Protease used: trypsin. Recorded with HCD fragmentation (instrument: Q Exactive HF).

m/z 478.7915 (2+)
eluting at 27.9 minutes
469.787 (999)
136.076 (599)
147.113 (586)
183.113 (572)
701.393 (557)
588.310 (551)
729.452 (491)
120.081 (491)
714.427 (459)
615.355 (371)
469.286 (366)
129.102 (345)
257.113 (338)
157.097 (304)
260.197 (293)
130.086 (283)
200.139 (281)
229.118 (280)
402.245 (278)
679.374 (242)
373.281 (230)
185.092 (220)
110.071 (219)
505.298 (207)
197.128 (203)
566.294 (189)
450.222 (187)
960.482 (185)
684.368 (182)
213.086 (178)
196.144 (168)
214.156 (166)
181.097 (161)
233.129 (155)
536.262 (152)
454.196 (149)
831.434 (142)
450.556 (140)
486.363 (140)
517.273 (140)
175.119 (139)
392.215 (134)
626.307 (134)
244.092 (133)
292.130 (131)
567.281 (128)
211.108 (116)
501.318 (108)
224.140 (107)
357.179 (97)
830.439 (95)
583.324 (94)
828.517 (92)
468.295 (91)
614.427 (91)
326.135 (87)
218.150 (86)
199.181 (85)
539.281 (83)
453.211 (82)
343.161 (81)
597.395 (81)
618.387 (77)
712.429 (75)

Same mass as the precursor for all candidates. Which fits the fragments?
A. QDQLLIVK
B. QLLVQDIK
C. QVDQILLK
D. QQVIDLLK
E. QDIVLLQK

The peptide is QVDQILLK (C). Ion matches (b and y): 3 for A, 3 for B, 8 for C, 5 for D and 4 for E.

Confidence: probable
Not ruled out: QVDQLLIK (outside chance)
Marked peaks, assuming the first: y1-H2O 129.10, y1-NH3 130.09, y1 147.11, a2 200.14, b2-NH3 211.11, y2 260.20, b3-NH3 326.14, b3 343.16, int. DQI 357.18, y3 373.28, b4-H2O 453.21, b4-NH3 454.20, prec-H2O++ 469.79, y4 486.36, b5-H2O 566.29, b5-NH3 567.28, y5-NH3 597.40, y5 614.43, b6-H2O 679.37, y6-NH3 712.43, y6 729.45, y7 828.52
Probable second peptide in the scan: SPYQEFTDHLAK, 3+, precursor 479.23. Ions: b2 185.09, y2 218.15, y4 468.30, y5 583.32, y6 684.37, y7 831.43, y8 960.48